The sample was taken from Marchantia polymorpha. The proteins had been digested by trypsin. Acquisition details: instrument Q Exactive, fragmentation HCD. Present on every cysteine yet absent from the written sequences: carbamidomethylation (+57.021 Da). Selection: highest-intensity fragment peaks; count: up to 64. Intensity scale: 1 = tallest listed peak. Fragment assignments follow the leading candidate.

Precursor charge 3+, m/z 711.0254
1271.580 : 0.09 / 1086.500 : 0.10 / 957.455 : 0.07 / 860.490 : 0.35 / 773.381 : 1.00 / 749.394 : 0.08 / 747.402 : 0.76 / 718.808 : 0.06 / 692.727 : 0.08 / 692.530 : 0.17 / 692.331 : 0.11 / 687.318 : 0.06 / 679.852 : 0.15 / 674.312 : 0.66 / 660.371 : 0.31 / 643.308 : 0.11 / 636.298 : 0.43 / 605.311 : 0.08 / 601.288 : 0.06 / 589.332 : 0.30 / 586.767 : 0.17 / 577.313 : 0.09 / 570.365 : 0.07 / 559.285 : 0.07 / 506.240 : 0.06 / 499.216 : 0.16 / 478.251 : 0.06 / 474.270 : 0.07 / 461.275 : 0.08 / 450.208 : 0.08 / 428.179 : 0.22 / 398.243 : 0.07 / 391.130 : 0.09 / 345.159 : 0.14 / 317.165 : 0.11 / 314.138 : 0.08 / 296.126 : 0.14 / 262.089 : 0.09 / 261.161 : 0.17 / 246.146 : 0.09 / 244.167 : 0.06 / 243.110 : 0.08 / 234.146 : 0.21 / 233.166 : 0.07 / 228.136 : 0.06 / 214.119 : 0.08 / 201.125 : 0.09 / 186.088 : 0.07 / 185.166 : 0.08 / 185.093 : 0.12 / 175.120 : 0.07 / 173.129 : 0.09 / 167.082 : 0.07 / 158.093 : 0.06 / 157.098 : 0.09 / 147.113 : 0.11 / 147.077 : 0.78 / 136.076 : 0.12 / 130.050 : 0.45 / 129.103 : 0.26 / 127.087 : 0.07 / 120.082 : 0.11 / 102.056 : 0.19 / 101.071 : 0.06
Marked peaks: 147.11 y_1 | 234.15 y_2 | 461.28 y_4 | 589.33 y_6 | 660.37 y_7 | 747.40 y_8 | 860.49 y_9 | 679.85 y_14++ | 559.29 b_5 | 674.31 b_6 | 773.38 b_7 | 1086.50 b_10 | 1271.58 b_12 | 636.30 b_12++ | 129.10 y_1-H2O | 214.12 b_4-NH3++ | 157.10 internal-PS-CO | 158.09 internal-NA-CO | 167.08 internal-PS-H2O | 173.13 internal-SL-CO | 185.09 internal-PS | 186.09 internal-NA | 201.13 internal-SL | 228.14 internal-NI | 243.11 internal-GAN | 296.13 internal-PSE-H2O | 314.14 internal-PSE | 428.18 internal-PSEN | 499.22 internal-PSENA | 102.06 immonium E
Best candidate: SRSLDDVPSENALSAGANISK (near certain, 99%)
Mods: none | Molecular formula: C87H147N27O35 | Calculated monoisotopic mass: 2130.0553 Da | Bonds covered: 11 of 20 | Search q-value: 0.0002 | Protein match: ARID domain-containing protein (AXG93_1962s1690, A0A176WG42) | Position in protein: 426-446 | Species: Marchantia polymorpha | Order not fixed by the main ion series: S1-D5, P8-E10, N11-A12, G16-A17, N18-I19